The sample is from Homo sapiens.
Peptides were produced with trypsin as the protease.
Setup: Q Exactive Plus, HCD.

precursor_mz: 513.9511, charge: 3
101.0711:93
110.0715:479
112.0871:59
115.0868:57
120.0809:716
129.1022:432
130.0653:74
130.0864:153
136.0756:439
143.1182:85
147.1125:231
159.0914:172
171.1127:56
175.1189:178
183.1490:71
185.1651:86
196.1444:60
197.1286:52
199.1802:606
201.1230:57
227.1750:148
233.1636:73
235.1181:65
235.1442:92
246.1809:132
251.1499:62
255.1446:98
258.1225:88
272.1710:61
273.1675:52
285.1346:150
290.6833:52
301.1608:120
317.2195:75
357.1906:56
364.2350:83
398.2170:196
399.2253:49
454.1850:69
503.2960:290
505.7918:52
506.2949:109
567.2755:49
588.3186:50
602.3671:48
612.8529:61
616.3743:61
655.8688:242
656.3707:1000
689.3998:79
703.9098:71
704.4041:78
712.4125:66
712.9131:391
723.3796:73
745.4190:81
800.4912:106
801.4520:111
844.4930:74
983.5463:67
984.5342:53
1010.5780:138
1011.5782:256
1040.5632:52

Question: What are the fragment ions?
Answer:
147.1125,y1 +K
246.1809,y2 +V
317.2195,y3 +A
503.2960,y4 +W
602.3671,y5 +V
689.3998,y6 +S
398.2170,b3 +LFH
723.3796,b6 +PLD
129.1022,y1-H2O
130.0864,y1-NH3
233.1636,a2
357.1906,int VWA
101.0711,Q immonium
110.0715,H immonium
120.0809,F immonium
159.0914,W immonium

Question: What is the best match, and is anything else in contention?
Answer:
* LFHPLDQSVWAVK - 0.99

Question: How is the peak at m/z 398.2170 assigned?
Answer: m/z 398.2170: b3, the first 3 residues (LFH), charge 1+.